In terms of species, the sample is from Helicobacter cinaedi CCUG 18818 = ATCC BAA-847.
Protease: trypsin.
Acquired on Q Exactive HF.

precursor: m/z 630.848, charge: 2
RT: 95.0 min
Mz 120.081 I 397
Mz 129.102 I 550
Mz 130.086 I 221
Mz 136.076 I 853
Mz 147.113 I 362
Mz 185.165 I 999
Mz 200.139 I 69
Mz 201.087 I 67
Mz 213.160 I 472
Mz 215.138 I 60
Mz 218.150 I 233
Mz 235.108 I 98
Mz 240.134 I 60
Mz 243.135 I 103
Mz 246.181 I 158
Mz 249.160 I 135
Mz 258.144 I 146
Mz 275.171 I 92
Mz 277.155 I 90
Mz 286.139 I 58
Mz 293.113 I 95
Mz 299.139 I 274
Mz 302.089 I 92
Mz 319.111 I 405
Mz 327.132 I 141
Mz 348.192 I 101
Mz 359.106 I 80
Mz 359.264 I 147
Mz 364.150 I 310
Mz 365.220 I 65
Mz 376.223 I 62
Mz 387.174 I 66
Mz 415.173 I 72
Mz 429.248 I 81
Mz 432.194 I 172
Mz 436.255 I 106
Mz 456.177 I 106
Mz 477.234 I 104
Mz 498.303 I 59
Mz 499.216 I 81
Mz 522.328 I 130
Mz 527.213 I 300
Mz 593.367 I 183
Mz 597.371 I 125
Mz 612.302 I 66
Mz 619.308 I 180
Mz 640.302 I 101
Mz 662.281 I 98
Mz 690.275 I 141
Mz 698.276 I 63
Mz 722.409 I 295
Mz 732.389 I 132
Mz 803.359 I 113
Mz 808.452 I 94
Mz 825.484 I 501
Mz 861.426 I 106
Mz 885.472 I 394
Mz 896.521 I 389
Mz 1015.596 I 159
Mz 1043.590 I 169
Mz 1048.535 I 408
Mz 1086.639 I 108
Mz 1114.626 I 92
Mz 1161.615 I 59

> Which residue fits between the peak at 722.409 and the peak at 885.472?
The spacing comes out at 163.063. That corresponds to tyrosine (Y), residue mass 163.063.

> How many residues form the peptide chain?
Its length is 10 residues.

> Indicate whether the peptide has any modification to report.
No modification to report.

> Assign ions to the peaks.
- y1, 147.11
- y2, 246.18
- y3, 359.26
- y4, 522.33
- y5, 593.37
- y6, 722.41
- y7, 885.47
- y8, 1048.54
- y9, 1161.62
- b2, 213.16
- b3, 376.22
- y1-H2O, 129.10
- y1-NH3, 130.09
- a2, 185.17
- internal AYI, 348.19
- internal YEA, 364.15
- internal YYE, 456.18
- internal EAYI, 477.23
- internal YYEA, 527.21
- Imm-Y, 136.08

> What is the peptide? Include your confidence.
VLYYEAYIVK, very high, 99%
Probably mixed in: RVLEVLDAFAK (2+, m/z 630.87): y2 218.15, y3 365.22, y4 436.26, b4 498.30, b5 597.37, b7 825.48, b8 896.52, b9 1043.59, b10 1114.63